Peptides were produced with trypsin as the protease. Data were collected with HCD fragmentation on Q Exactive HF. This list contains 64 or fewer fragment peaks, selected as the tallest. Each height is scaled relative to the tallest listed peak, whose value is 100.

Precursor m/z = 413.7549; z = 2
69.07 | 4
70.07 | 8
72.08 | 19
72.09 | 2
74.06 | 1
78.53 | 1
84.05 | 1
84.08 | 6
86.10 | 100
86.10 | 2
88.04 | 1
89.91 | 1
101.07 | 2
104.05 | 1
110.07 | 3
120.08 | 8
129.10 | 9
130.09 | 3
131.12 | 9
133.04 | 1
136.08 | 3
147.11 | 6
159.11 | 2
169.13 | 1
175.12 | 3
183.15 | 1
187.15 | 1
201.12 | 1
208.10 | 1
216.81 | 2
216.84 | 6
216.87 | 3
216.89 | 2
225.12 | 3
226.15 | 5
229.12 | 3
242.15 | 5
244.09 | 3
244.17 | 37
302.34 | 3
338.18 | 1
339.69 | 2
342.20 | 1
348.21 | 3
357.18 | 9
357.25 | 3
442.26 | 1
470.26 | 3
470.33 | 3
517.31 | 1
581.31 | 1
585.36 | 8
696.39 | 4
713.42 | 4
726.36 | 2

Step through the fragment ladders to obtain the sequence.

The precursor is at m/z 413.7549, its charge is 2+, and its neutral mass is 825.495 Da.

y ladder from the C-terminus, baseline water + proton = 19.018:
y1 147.11: +128.09 = K
y2 244.17: +97.06 = P
y3 357.25: +113.08 = L/I
y4 470.33: +113.08 = L/I
y5 585.36: +115.03 = D
y6 713.42: +128.06 = Q
Interval from the last y ion to the full peptide (MH+): 113.08 = L/I

b ions: N-terminus first, starting mass one proton (1.007):
b2 242.15: +241.14 = possibly L/I + Q (order not shown)
b3 357.18: +115.03 = D
b4 470.26: +113.08 = L/I
From the last b ion to the whole peptide (MH+ - H2O): 338.23 = an unassigned stretch

The match is the peptide IQDLLPK. Its calculated mass is 825.496 Da. Telling L from I takes more than these masses.

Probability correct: 0.99
Annotation: 70.07 imm(P), 84.05 imm(Q-NH3), 84.08 imm(K-NH3), 86.10 imm(L/I), 88.04 imm(D), 101.07 imm(Q), 129.10 y1-H2O+, 130.09 y1-NH3+, 147.11 y1+, 201.12 DL-CO internal, 225.12 b2-NH3+, 226.15 y2-H2O+, 229.12 DL internal, 242.15 b2+, 244.09 QD internal, 244.17 y2+, 342.20 DLL internal, 348.21 y6-H2O++, 357.18 b3+, 357.25 y3+, 442.26 a4+, 470.26 b4+, 470.33 y4+, 585.36 y5+, 696.39 y6-NH3+, 713.42 y6+